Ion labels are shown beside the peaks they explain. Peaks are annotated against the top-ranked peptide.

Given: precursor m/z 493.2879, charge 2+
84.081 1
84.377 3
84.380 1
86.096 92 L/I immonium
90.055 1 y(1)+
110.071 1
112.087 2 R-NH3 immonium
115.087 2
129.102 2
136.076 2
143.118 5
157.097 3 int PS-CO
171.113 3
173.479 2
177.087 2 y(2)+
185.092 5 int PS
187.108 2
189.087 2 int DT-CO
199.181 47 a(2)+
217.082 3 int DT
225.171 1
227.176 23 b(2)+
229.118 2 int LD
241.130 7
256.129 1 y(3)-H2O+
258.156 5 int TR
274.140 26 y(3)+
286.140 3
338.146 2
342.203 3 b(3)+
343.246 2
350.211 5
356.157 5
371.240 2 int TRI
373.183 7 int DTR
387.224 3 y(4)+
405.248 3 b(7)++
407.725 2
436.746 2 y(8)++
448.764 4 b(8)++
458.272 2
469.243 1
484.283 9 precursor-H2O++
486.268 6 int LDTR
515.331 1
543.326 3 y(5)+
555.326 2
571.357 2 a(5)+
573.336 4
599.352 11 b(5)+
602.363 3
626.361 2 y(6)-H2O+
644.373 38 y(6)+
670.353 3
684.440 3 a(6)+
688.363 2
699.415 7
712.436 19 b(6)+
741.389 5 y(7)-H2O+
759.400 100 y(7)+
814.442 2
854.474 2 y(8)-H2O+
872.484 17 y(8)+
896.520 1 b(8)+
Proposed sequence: LLDTRIPSA - 0.99
Elemental formula: C43H76N12O14
Calculated mass: 984.5604 Da
Error: +0.9 ppm
Matched intensity: 86%
Organism: Homo sapiens

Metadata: The sample was sourced from Homo sapiens. Digestion enzyme: none used. Peptides were fragmented with HCD and the spectra were recorded on Orbitrap Fusion.